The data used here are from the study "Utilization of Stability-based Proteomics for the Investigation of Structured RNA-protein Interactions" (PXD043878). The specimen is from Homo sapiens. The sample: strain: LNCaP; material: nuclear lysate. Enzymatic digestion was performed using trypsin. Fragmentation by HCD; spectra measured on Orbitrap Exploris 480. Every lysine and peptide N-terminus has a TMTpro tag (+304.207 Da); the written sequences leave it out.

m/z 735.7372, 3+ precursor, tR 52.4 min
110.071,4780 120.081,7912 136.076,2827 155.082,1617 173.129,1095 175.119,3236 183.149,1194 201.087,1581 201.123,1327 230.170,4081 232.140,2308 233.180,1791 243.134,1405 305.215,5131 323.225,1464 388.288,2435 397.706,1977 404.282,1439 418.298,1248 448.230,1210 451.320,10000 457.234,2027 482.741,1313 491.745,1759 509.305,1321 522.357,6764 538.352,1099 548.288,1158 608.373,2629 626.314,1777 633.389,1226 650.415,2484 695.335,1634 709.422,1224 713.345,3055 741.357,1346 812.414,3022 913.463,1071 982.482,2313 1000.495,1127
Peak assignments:
y1+	451.320
y2+	522.357
y3+	650.415
b3+	626.314
b4+	713.345
b5+	812.414
b6+	913.463
b7+	1000.495
y3-NH3+	633.389
b4-H2O+	695.335
b7-H2O+	982.482
cleaved tag	305.215
Top candidate: SSM[+15.9949]SVTSLEAELQAK [almost certain, 99%]
PTMs: oxidation on M3 | Error: +1.9 ppm | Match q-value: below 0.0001 | From protein: Sideroflexin-1 (SFXN1, Q9H9B4) | Protein positions: 291-305 | Measured neutral mass: 2204.190 Da